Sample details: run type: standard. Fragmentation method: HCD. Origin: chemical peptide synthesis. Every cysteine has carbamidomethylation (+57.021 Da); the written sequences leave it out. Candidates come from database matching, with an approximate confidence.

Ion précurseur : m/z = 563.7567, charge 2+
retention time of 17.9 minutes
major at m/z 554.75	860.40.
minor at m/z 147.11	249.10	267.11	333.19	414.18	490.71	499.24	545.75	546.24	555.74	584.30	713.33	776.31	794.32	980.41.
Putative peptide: EHFENHWK
Estimated confidence: almost certain, 99%
PTMs: none
Calculated mass: 1125.4992 Da
Mass error: -0.3 ppm
Share of listed intensity explained: 91%
Bonds covered: 6 of 7
Observed mass: 1125.499 Da
Order taken from the database: N5-H6
Peak labels:
147.11	y1
249.10	b2-H2O
267.11	b2
333.19	y2
414.18	b3
490.71	b7++
499.24	y7++
554.75	precursor-H2O++
584.30	y4
713.33	y5
776.31	b6-H2O
794.32	b6
860.40	y6
980.41	b7